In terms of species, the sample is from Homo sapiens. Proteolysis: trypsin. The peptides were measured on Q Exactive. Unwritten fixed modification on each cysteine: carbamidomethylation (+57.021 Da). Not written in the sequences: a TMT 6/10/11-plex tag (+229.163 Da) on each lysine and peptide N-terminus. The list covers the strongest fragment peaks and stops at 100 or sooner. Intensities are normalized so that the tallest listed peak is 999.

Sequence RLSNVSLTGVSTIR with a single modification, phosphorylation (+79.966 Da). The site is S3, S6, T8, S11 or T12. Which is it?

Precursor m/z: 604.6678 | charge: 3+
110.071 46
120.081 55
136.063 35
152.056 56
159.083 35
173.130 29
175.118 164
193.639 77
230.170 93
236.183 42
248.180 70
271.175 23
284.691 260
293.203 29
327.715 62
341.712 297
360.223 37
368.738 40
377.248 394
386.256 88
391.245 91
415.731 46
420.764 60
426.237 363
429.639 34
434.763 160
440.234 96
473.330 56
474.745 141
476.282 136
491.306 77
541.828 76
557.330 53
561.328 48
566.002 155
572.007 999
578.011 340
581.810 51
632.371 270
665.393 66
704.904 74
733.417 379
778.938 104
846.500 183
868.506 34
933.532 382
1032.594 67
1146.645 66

The location is S3: RLS[Phospho]NVSLTGVSTIR. ion(s): b5^2+ at 440.234, y9 at 933.532 and y10 at 1032.594 | fits: S3 | does not fit: S6. For y7 at 733.417, y8 at 846.500 and y9 at 933.532, S3 gives a match and placement on T8 gives none. y6 at 632.371, y7 at 733.417 and y9 at 933.532 can be explained by S3 but not by S11.

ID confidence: 99%
Annotated peaks: y1 (175.118), y4 (476.282), y6 (632.371), y7 (733.417), y8 (846.500), y9 (933.532), y10 (1032.594), y11 (1146.645), b1^2+ (193.639), b5^2+ (440.234), y2-NH3 (271.175), b3-H3PO4^2+ (284.691), b4-H3PO4^2+ (341.712), b5-H3PO4^2+ (391.245), b6-H3PO4^2+ (434.763), b6-H2O^2+ (474.745), b7-H3PO4^2+ (491.306), b8-H3PO4^2+ (541.828), b8-H2O^2+ (581.810), prec-H3PO4^3+ (572.007), intact tag (230.170)